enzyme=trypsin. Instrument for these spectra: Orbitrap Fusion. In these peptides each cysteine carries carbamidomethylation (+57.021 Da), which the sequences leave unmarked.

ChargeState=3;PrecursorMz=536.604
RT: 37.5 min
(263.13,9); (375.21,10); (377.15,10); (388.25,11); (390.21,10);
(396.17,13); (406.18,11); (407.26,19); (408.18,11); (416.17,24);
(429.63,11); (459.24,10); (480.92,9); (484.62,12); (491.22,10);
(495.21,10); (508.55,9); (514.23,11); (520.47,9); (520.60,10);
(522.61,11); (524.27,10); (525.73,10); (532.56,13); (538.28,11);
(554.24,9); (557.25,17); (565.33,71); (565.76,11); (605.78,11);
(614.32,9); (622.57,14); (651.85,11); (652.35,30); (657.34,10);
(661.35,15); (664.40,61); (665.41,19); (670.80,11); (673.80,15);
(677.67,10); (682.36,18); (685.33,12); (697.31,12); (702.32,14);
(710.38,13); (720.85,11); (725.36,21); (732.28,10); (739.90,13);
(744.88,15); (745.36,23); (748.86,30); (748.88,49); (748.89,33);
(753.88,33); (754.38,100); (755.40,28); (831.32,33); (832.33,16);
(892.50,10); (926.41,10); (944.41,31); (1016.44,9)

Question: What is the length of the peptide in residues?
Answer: 14 residues in total.

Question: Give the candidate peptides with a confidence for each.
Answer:
1) TGEQHYDIVSAFIK: 99%

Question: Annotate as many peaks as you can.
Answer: y3 at 407.26, b7^2 at 416.17, b10-17^2 at 557.25, y5 at 565.33, b10^2 at 565.76, y11-18^2 at 651.85, y11-17^2 at 652.35, y6 at 664.40, y12^2 at 725.36, y13-18^2 at 744.88, y13-17^2 at 745.36, y13^2 at 753.88, b7 at 831.32, y8 at 892.50, b8-18 at 926.41, b8 at 944.41